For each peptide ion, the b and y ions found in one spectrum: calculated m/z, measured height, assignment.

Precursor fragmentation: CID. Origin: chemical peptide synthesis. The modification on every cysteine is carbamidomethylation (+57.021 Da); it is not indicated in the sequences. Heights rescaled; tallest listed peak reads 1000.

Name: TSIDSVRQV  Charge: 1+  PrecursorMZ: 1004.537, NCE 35
(402.246) 20 [y3],
(501.314) 30 [y4],
(588.346) 1000 [y5],
(603.298) 10 [b6],
(703.373) 50 [y6],
(759.400) 300 [b7],
(816.457) 20 [y7],
(887.458) 120 [b8],
(903.489) 20 [y8]

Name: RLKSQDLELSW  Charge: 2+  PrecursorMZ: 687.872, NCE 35
(205.097) 106 [y1],
(270.192) 106 [b2],
(292.129) 482 [y2],
(364.706) 47 [b6 2+],
(398.287) 224 [b3],
(405.213) 141 [y3],
(421.248) 129 [b7 2+],
(485.319) 329 [b4],
(534.256) 94 [y4],
(542.311) 1000 [b9 2+],
(553.280) 47 [y9 2+],
(585.828) 941 [b10 2+],
(609.822) 35 [y10 2+],
(613.378) 259 [b5],
(647.340) 188 [y5],
(728.405) 624 [b6],
(762.367) 35 [y6],
(841.489) 541 [b7],
(890.425) 24 [y7],
(970.532) 977 [b8],
(977.457) 35 [y8],
(1083.616) 988 [b9],
(1105.552) 35 [y9],
(1170.648) 177 [b10]

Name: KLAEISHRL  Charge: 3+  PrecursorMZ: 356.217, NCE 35
(157.115) 20 [b3 2+],
(213.135) 110 [y3 2+],
(256.651) 170 [y4 2+],
(278.179) 10 [b5 2+],
(288.203) 50 [y2],
(313.223) 470 [b3],
(321.695) 20 [b6 2+],
(377.714) 60 [y6 2+],
(413.233) 500 [y7 2+],
(425.262) 410 [y3],
(442.266) 90 [b4],
(468.275) 90 [b8 2+],
(469.775) 1000 [y8 2+],
(512.294) 280 [y4],
(555.350) 40 [b5],
(625.378) 60 [y5],
(754.421) 20 [y6]

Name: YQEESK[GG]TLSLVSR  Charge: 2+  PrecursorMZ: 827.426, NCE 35
(262.151) 210 [y2],
(292.129) 210 [b2],
(361.219) 310 [y3],
(421.172) 170 [b3],
(474.303) 310 [y4],
(509.306) 30 [y8 2+],
(550.214) 120 [b4],
(552.822) 60 [y9 2+],
(561.336) 1000 [y5],
(617.344) 20 [y10 2+],
(637.246) 40 [b5],
(674.420) 460 [y6],
(681.865) 220 [y11 2+],
(696.854) 10 [b11 2+],
(745.894) 70 [y12 2+],
(775.467) 970 [y7],
(879.384) 250 [b6],
(980.432) 150 [b7],
(1017.605) 300 [y8],
(1093.516) 360 [b8],
(1104.637) 630 [y9],
(1180.548) 160 [b9],
(1233.680) 480 [y10],
(1293.632) 210 [b10],
(1362.722) 640 [y11],
(1392.701) 370 [b11],
(1479.733) 60 [b12]

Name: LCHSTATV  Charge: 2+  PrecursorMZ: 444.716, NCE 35
(219.134) 540 [y2],
(274.122) 50 [b2],
(290.171) 60 [y3],
(335.652) 20 [b6 2+],
(386.176) 1000 [b7 2+],
(391.219) 70 [y4],
(411.181) 120 [b3],
(478.251) 60 [y5],
(498.213) 60 [b4],
(599.261) 160 [b5],
(615.310) 80 [y6],
(670.298) 910 [b6],
(771.345) 820 [b7],
(775.340) 50 [y7]

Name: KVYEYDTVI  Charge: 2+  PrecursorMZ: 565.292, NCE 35
(231.170) 51 [y2],
(332.218) 20 [y3],
(391.234) 41 [b3],
(447.245) 82 [y4],
(450.211) 82 [b7 2+],
(499.745) 684 [b8 2+],
(520.277) 82 [b4],
(610.308) 61 [y5],
(683.340) 163 [b5],
(739.351) 51 [y6],
(798.367) 41 [b6],
(899.415) 275 [b7],
(902.414) 20 [y7],
(998.483) 1000 [b8]

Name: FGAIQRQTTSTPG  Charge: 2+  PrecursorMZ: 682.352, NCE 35
(274.140) 70 [y3],
(276.134) 20 [b3],
(361.172) 30 [y4],
(389.218) 20 [b4],
(462.219) 20 [y5],
(502.270) 50 [b9 2+],
(517.277) 20 [b5],
(544.788) 10 [y10 2+],
(545.786) 30 [b10 2+],
(563.267) 20 [y6],
(596.309) 270 [b11 2+],
(608.818) 10 [y12 2+],
(644.836) 30 [b12 2+],
(673.378) 30 [b6],
(801.437) 60 [b7],
(847.427) 40 [y8],
(902.484) 120 [b8],
(975.485) 60 [y9],
(1003.532) 150 [b9],
(1090.564) 170 [b10],
(1191.612) 1000 [b11]

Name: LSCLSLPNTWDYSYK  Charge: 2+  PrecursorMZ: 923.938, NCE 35
(361.154) 20 [b3],
(397.208) 20 [y3],
(474.238) 30 [b4],
(560.271) 30 [y4],
(561.270) 40 [b5],
(674.354) 150 [b6],
(675.298) 90 [y5],
(823.880) 50 [y13 2+],
(861.378) 30 [y6],
(962.425) 10 [y7],
(986.498) 10 [b9],
(1076.468) 20 [y8],
(1172.577) 20 [b10],
(1173.521) 1000 [y9],
(1286.605) 140 [y10],
(1287.604) 120 [b11],
(1373.637) 160 [y11],
(1450.667) 20 [b12],
(1486.721) 30 [y12]

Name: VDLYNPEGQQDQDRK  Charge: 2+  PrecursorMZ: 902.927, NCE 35
(303.214) 269 [y2],
(328.187) 115 [b3],
(418.241) 115 [y3],
(491.250) 77 [b4],
(546.299) 461 [y4],
(600.784) 115 [y10 2+],
(605.293) 154 [b5],
(657.805) 192 [y11 2+],
(661.326) 154 [y5],
(739.337) 346 [y12 2+],
(789.385) 154 [y6],
(829.874) 38 [b14 2+],
(831.388) 154 [b7],
(853.392) 115 [y14 2+],
(917.444) 38 [y7],
(974.465) 500 [y8],
(1016.468) 77 [b9],
(1103.508) 77 [y9],
(1200.560) 1000 [y10],
(1259.554) 115 [b11],
(1314.603) 192 [y11],
(1502.639) 38 [b13]

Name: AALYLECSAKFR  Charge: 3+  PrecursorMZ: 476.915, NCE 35
(143.081) 20 [b2],
(256.166) 90 [b3],
(384.695) 20 [y6 2+],
(419.229) 70 [b4],
(449.216) 130 [y7 2+],
(505.758) 420 [y8 2+],
(532.313) 30 [b5],
(587.290) 860 [y9 2+],
(643.832) 1000 [y10 2+],
(679.350) 70 [y11 2+]

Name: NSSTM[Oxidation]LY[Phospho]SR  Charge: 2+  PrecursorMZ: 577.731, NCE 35
(175.119) 40 [y1],
(202.082) 400 [b2],
(262.151) 350 [y2],
(289.114) 50 [b3],
(383.154) 130 [y5 2+],
(390.162) 60 [b4],
(433.678) 320 [y6 2+],
(477.194) 360 [y7 2+],
(505.181) 1000 [y3],
(520.710) 820 [y8 2+],
(537.197) 400 [b5],
(618.265) 770 [y4],
(650.281) 140 [b6],
(765.300) 700 [y5],
(866.348) 850 [y6],
(893.311) 120 [b7],
(953.380) 930 [y7],
(980.343) 30 [b8]

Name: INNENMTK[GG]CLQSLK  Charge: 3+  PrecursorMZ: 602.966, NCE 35
(228.134) 110 [b2],
(260.197) 30 [y2],
(294.689) 30 [y5 2+],
(342.177) 50 [b3],
(347.229) 180 [y3],
(374.705) 70 [y6 2+],
(471.220) 240 [b4],
(475.287) 390 [y4],
(495.774) 310 [y7 2+],
(530.248) 130 [b8 2+],
(546.298) 460 [y8 2+],
(585.263) 570 [b5],
(588.372) 320 [y5],
(610.263) 20 [b9 2+],
(611.818) 70 [y9 2+],
(666.805) 80 [b10 2+],
(668.839) 190 [y10 2+],
(716.303) 60 [b6],
(730.835) 60 [b11 2+],
(733.361) 310 [y11 2+],
(748.402) 380 [y6],
(774.351) 130 [b12 2+],
(790.382) 1000 [y12 2+],
(817.351) 140 [b7],
(830.893) 190 [b13 2+],
(847.403) 520 [y13 2+],
(990.540) 50 [y7],
(1059.489) 50 [b8],
(1091.588) 50 [y8]

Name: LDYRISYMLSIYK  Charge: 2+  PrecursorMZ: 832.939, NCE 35
(310.176) 20 [y2],
(510.292) 10 [y4],
(718.884) 1000 [y11 2+],
(748.399) 30 [b6],
(754.417) 10 [y6],
(776.397) 10 [y12 2+],
(1042.503) 10 [b8],
(1117.596) 10 [y9],
(1155.587) 20 [b9],
(1242.619) 20 [b10],
(1355.703) 50 [b11],
(1518.766) 20 [b12]

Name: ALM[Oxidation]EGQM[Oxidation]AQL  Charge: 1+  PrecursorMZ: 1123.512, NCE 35
(461.206) 20 [b4],
(478.233) 40 [y4],
(606.292) 30 [y5],
(646.286) 60 [b6],
(663.313) 90 [y6],
(792.356) 100 [y7],
(793.322) 290 [b7],
(864.359) 450 [b8],
(939.391) 250 [y8],
(992.418) 1000 [b9]